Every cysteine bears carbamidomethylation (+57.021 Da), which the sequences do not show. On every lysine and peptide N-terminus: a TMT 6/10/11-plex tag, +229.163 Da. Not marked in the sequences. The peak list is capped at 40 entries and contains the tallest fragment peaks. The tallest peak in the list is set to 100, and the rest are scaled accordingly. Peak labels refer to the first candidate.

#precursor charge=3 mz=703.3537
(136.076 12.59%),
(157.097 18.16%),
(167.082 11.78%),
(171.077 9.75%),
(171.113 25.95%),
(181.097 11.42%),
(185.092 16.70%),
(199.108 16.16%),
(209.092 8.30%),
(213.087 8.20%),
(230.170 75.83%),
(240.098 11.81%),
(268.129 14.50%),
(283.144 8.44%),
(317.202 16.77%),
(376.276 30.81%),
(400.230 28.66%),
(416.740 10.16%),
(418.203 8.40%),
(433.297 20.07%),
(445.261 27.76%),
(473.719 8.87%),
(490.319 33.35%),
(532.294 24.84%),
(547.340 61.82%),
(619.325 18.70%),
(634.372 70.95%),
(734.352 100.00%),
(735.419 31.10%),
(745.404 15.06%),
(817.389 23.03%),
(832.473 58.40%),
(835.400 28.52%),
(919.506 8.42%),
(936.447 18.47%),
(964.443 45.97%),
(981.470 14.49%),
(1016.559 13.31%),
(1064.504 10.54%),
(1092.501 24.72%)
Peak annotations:
376.28	y1
433.30	y2
490.32	y3
547.34	y4
634.37	y5
735.42	y6
832.47	y7
416.74	y7++
919.51	y8
1016.56	y9
317.20	b1
445.26	b2
532.29	b3
619.33	b4
734.35	b5
835.40	b6
964.44	b7
1092.50	b8
817.39	b6-H2O
936.45	a7
1064.50	a8
157.10	int PS-CO
167.08	int PS-H2O
171.11	int PT-CO
181.10	int PT-H2O
185.09	int PS
199.11	int PT
230.17	tag ion
Call: SQSSDTEQPSPTSGGGK, probability 0.99
Modified residues: only the fixed ones
Chemical formula: C80[13C]8H144N22[15N]2O35
Theoretical neutral mass: 2107.0435 Da
Backbone bonds with an ion: 16 of 16
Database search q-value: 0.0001
Protein's organism: Mus musculus
Residues whose order the peaks leave open: none

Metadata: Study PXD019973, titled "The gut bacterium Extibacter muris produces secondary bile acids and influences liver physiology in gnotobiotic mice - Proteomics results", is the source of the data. The sample originates from Mus musculus. Liver lysed in urea/CHAPS buffer, desalted, TMT-10-plex labelled; nano-UPLC (C18, 150 min gradient) on Q Exactive HF; search against mouse UniProt in ProteomeDiscoverer 2.2. The enzyme used for digestion was trypsin. MS instrument: Q Exactive HF.